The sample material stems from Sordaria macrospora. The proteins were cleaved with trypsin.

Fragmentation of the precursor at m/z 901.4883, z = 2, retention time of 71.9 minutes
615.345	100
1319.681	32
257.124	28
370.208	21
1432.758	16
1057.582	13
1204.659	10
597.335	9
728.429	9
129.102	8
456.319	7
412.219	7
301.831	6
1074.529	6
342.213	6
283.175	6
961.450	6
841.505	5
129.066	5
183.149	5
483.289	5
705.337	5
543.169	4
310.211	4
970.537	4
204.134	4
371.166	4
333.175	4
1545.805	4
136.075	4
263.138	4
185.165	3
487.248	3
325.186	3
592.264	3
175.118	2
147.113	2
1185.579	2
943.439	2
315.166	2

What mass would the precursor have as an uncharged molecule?
1800.962 Da. Working: subtract the proton mass 1.00728 from the m/z, then multiply by 2.

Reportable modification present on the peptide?
Nope.

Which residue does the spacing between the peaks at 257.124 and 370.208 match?
Gap: 113.084 | Match: leucine or isoleucine (L/I) | Residue mass: 113.084

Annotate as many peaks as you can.
y1 +K (147.113) | y2 +G (204.134) | y3 +E (333.175) | y6 +PGK (615.345) | y7 +I (728.429) | y8 +L (841.505) | y10 +SE (1057.582) | y11 +F (1204.659) | y12 +D (1319.681) | y13 +I (1432.758) | b2 +GA (129.066) | b3 +Q (257.124) | b4 +L (370.208) | b5 +I (483.289) | b9 (961.450) | b10 +L (1074.529) | y1-H2O (129.102) | y3-H2O (315.166) | y6-H2O (597.335) | b9-H2O (943.439) | a4 (342.213) | internal PGK (283.175) | internal PGKE (412.219)

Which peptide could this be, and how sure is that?
  GAQLIDFSELIPGKEGK, probability 99%

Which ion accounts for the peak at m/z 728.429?
Peak m/z 728.429 -> y7: the last 7 residues (IPGKEGK), charge 1+.

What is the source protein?
arginine--tRNA ligase (SMACR_08028, A0A8S8ZRE2), residues 435 to 451.